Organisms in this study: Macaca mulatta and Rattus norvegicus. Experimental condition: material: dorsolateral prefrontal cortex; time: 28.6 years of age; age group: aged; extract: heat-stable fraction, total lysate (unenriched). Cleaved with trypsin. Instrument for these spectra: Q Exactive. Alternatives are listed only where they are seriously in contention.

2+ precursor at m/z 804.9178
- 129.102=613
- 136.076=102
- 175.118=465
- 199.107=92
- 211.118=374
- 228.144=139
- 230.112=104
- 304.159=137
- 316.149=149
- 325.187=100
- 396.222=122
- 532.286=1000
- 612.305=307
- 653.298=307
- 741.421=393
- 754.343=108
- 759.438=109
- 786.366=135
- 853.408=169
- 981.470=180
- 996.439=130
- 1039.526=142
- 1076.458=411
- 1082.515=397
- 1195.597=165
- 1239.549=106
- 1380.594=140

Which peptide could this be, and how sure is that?
GATLALTQVTPHDER [0.99]

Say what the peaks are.
175.118 (y1), 230.112 (b3), 304.159 (y2), 325.187 (b4-H2O), 396.222 (b5-H2O), 653.298 (y5), 754.343 (y6), 853.408 (y7), 981.470 (y8), 1082.515 (y9), 1195.597 (y10)
Likely co-fragmented peptide: ARPATDSFDDYPPR (2+, m/z 804.37): 228.144 (b2), 532.286 (y4), 612.305 (b6), 996.439 (y8), 1076.458 (b10), 1380.594 (y12)